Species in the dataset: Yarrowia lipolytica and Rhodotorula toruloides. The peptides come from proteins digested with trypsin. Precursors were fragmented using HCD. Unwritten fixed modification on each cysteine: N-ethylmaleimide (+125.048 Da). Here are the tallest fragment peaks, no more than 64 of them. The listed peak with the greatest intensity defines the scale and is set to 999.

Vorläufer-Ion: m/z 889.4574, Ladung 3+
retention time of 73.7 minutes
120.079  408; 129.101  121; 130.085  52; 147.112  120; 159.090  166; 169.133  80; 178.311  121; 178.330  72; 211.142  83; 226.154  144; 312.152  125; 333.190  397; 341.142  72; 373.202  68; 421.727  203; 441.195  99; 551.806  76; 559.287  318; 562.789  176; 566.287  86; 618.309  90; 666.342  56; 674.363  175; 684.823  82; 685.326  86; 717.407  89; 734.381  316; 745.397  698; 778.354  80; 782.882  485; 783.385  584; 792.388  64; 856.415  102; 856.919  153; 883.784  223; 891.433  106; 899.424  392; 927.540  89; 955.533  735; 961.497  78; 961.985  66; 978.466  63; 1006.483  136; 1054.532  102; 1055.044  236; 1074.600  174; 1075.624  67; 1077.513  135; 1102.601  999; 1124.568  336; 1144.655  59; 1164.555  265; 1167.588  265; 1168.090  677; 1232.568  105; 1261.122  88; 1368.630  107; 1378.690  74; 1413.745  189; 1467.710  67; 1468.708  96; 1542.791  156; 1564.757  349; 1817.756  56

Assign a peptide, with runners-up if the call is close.
RFEAGLAPLFPVDEPKPNEPEWK, 0.99

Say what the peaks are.
147.112 [y1] | 333.190 [y2] | 559.287 [y4] | 899.424 [y7] | 1124.568 [y9] | 562.789 [y9++] | 1368.630 [y11] | 684.823 [y11++] | 1467.710 [y12] | 1564.757 [y13] | 782.882 [y13++] | 856.415 [y14++] | 961.497 [y16++] | 674.363 [b6] | 745.397 [b7] | 373.202 [b7++] | 421.727 [b8++] | 955.533 [b9] | 1102.601 [b10] | 551.806 [b10++] | 1413.745 [b13] | 1542.791 [b14] | 1054.532 [b19++] | 1167.588 [b21++] | 129.101 [y1-H2O] | 130.085 [y1-NH3] | 618.309 [y10-H2O++] | 717.407 [a7] | 927.540 [a9] | 1074.600 [a10] | 883.784 [prec-NH3+++] | 211.142 [PL internal] | 226.154 [PK internal] | 312.152 [PVD internal] | 341.142 [PNE internal] | 441.195 [PVDE internal] | 666.342 [PVDEPK internal] | 120.079 [imm. F] | 159.090 [imm. W] | 685.326 [y11++ iso1] | 783.385 [y13++ iso1] | 856.919 [y14++ iso1] | 1168.090 [b21++ iso1] | 1468.708 [y12 iso1]

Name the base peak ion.
Peak at m/z 1102.601, assigned b10: the first 10 residues (RFEAGLAPLF), charge 1+.

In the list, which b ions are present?
b6, b7, b8, b9, b10, b13, b14, b19 and b21.

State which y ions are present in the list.
y1, y2, y4, y7, y9, y11, y12, y13, y14 and y16.